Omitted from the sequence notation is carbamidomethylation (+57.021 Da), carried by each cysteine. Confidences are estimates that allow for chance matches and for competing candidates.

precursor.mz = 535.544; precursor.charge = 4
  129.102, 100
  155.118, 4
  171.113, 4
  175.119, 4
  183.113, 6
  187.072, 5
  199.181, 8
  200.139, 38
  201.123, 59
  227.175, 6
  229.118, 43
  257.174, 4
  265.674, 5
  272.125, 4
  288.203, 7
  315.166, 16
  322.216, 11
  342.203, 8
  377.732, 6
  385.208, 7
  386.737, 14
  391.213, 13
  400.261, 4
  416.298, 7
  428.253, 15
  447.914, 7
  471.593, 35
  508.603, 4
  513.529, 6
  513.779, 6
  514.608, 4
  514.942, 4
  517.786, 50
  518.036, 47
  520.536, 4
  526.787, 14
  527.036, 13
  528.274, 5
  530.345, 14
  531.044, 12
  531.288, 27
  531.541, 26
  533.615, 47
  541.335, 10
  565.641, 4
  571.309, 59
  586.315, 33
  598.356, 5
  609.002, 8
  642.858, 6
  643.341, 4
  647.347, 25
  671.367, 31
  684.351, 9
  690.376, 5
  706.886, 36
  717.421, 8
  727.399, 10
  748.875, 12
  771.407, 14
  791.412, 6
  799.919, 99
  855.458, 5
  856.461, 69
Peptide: AKDILGEAGLHFDELNKLR (prob. 99%)
PTMs: none
Molecular formula: C95H155N27O29
Matched intensity: 79%
Cleavages seen: 16 of 18
Marked peaks: 171.11 = internal-LG | 175.12 = y1 | 183.11 = b2-NH3 | 187.07 = internal-GE | 199.18 = internal-IL-CO | 200.14 = b2 | 201.12 = internal-DI-CO | 227.18 = internal-IL | 229.12 = internal-DI | 265.67 = y4^2 | 288.20 = y2 | 315.17 = b3 | 322.22 = y5^2 | 342.20 = internal-DIL | 377.73 = y6-H2O^2 | 386.74 = y6^2 | 391.21 = y9^3 | 416.30 = y3 | 428.25 = b4 | 447.91 = y11^3 | 471.59 = y12^3 | 514.61 = y13^3 | 514.94 = y13^3 iso1 | 517.79 = y8^2 | 530.35 = y4 | 531.04 = parent-H2O^4 | 531.29 = parent-NH3^4 | 531.54 = parent-NH3^4 iso1 | 533.62 = y14^3 | 541.34 = b5 | 571.31 = y15^3 | 586.32 = y9^2 | 598.36 = b6 | 609.00 = y16^3 | 642.86 = y10^2 | 647.35 = y17^3 | 671.37 = y11^2 | 684.35 = b13^2 | 706.89 = y12^2 | 727.40 = b7 | 748.88 = b14^2 | 771.41 = y13^2 | 791.41 = y14-NH3^2 | 799.92 = y14^2 | 855.46 = b9 | 856.46 = y15^2

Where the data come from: Sample conditions: run type: standard. Fragmentation mode: HCD. Material: synthetic peptides.